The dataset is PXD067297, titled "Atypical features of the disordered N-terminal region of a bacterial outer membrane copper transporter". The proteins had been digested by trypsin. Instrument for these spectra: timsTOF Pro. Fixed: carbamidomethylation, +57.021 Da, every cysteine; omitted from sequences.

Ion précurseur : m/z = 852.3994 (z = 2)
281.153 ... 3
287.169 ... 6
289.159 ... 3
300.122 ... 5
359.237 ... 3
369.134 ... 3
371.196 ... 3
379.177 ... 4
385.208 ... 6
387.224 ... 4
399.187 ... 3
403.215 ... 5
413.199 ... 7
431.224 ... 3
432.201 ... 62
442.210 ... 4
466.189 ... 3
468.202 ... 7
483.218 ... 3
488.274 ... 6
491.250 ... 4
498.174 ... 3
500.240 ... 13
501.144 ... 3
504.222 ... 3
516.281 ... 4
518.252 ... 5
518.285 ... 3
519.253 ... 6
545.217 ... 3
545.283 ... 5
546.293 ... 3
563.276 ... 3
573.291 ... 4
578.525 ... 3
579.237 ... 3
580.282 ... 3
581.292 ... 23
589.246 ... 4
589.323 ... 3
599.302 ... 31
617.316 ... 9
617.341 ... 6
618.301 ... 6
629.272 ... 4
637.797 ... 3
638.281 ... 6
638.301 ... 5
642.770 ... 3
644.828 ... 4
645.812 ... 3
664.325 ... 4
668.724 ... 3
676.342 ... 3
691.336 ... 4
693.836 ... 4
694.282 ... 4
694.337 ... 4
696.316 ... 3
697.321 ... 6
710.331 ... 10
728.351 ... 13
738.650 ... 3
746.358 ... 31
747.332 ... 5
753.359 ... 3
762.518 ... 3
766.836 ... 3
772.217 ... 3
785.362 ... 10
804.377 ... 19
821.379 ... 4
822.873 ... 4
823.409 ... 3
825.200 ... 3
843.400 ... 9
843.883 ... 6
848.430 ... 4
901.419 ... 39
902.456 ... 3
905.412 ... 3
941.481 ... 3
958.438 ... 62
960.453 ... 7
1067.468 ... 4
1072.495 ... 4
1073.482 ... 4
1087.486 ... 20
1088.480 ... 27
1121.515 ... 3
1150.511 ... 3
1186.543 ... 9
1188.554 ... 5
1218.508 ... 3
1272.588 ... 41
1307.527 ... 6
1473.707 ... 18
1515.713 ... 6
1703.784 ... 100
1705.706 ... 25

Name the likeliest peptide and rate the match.
TESLSVEGPN[Deamidated]GSIPCR, 90%

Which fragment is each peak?
mz,ion
300.122,b3-H2O
387.224,internal SLSV
413.199,b4-H2O
432.201,y3
442.210,y8-H2O²⁺
500.240,b5-H2O
518.252,b5
545.283,y4
589.323,a6
599.302,b6-H2O
617.316,b6
693.836,y13²⁺
694.337,y13²⁺ 13C
728.351,b7-H2O
746.358,b7
785.362,b8-H2O
804.377,y7
843.400,p-H2O²⁺
843.883,p-NH3²⁺
901.419,y8
958.438,y9
1072.495,b11
1087.486,y10
1088.480,y10 13C
1186.543,y11
1272.588,b13
1473.707,y14
1703.784,p

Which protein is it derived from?
Acetyl esterase (CCNA_00810, A0A0H3C6L6), residues 116 to 131.

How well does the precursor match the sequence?
We calculate m/z 852.3989, so the error is +0.6 ppm.

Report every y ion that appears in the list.
y3, y4, y7, y8, y9, y10, y11, y13 and y14.